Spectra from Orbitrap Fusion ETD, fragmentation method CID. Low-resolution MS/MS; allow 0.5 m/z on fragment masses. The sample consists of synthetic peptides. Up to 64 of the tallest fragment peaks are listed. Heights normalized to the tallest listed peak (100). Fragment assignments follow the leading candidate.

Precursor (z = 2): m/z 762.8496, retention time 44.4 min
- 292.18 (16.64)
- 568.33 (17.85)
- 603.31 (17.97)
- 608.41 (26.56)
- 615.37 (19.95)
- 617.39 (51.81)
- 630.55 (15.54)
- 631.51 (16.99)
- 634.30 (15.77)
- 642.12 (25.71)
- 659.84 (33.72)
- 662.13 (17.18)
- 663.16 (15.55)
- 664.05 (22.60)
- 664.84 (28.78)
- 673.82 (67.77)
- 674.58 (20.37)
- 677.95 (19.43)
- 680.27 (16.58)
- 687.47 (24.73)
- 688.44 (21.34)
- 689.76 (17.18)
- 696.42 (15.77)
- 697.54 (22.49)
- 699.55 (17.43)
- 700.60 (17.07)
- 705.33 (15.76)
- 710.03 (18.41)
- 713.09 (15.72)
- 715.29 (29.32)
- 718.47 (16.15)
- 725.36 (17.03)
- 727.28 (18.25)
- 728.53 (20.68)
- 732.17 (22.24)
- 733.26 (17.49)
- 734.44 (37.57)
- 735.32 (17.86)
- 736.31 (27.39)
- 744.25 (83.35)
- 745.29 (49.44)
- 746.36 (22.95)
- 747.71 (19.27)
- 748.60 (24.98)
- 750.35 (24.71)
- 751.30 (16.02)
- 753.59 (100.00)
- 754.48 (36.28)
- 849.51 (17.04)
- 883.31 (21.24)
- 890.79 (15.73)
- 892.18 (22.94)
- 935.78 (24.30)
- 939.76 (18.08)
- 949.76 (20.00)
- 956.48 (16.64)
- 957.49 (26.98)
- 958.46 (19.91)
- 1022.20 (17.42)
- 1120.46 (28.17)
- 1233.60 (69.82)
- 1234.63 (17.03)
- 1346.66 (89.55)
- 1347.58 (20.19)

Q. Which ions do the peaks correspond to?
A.
- precursor-H2O++, 753.59
- b12, 1346.66
- b11, 1233.60
- b12++, 673.82
- b11++, 617.39
- y5, 715.29
- b10, 1120.46
- b9, 957.49
- b6, 642.12
- y7, 883.31
- b12 isotope, 1347.58
- b9 isotope, 958.46
- y11++, 677.95
- y4, 568.33
- b11 isotope, 1234.63
- y2, 292.18
- y10++, 634.30

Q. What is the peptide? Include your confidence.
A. LGSC(+57.02)SHPAFYLLC(+57.02)
Probability: 99%

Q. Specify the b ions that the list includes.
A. b6, b9, b10, b11 and b12.